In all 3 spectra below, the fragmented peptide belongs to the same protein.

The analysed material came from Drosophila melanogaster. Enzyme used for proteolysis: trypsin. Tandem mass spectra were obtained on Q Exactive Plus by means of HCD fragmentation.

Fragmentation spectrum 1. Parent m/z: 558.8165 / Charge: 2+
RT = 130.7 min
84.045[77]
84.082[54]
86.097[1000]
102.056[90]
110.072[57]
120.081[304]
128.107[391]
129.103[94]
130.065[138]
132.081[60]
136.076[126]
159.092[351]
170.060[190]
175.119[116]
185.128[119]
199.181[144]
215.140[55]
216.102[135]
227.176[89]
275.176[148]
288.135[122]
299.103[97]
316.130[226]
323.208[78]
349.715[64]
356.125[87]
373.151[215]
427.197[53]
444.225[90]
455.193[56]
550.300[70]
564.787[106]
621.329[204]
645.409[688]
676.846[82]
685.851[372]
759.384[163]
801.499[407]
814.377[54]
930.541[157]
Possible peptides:
1. WQ[Deamidated]GVPFILR | 99%
Fragment annotation:
* 86.097 = imm. L/I
* 120.081 = imm. F
* 159.092 = imm. W
* 175.119 = y1
* 199.181 = internal-IL-CO
* 227.176 = internal-IL
* 288.135 = a2
* 299.103 = b2-NH3
* 316.130 = b2
* 323.208 = y5 2+
* 356.125 = b3-NH3
* 373.151 = b3
* 455.193 = b4-NH3
* 550.300 = parent-NH3 2+
* 645.409 = y5
* 801.499 = y7
* 930.541 = y8

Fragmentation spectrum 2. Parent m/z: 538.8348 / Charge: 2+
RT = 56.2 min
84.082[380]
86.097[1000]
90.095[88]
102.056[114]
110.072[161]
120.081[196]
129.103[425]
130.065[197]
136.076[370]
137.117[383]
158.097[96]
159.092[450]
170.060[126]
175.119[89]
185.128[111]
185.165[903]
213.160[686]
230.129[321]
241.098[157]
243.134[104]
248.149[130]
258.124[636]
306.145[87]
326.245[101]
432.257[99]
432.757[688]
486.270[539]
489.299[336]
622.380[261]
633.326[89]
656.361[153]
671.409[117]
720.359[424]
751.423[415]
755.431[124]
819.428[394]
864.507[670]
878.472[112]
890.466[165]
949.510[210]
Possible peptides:
1. VIIEK[Label:13C(6)15N(2)]PFGR[Label:13C(6)15N(4)] | 99%
Fragment annotation:
* 86.097 = imm. L/I
* 102.056 = imm. E
* 120.081 = imm. F
* 185.128 = y1
* 185.165 = a2
* 213.160 = b2
* 243.134 = internal-IE
* 326.245 = b3
* 432.757 = y7 2+
* 486.270 = y4
* 489.299 = y8 2+
* 622.380 = y5
* 751.423 = y6
* 864.507 = y7

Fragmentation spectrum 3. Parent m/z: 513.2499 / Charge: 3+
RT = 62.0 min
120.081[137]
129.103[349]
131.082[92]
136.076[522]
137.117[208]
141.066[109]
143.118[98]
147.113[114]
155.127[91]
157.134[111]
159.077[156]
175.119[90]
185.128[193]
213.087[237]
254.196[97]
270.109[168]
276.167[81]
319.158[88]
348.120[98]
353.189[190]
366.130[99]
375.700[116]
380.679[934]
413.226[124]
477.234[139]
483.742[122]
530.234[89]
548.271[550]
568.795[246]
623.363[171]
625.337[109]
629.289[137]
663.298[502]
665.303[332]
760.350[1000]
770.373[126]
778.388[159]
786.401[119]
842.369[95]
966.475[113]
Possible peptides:
1. YK[Label:13C(6)15N(2)]DSYLPDAYER[Label:13C(6)15N(4)] | 99%
Fragment annotation:
* 136.076 = imm. Y
* 185.128 = y1
* 213.087 = internal-PD
* 348.120 = internal-DSY-H2O
* 366.130 = internal-DSY
* 380.679 = y6 2+
* 477.234 = y3
* 548.271 = y4
* 663.298 = y5
* 665.303 = b5
* 760.350 = y6
* 778.388 = b6

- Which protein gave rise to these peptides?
  Glucose-6-phosphate 1-dehydrogenase (G6pd, P12646).

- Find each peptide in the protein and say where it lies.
  VIIEKPFGR (171-179), WQGVPFILR (354-362), YKDSYLPDAYER (433-444).

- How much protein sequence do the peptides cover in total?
  They account for 30 of the protein's 524 residues (6%).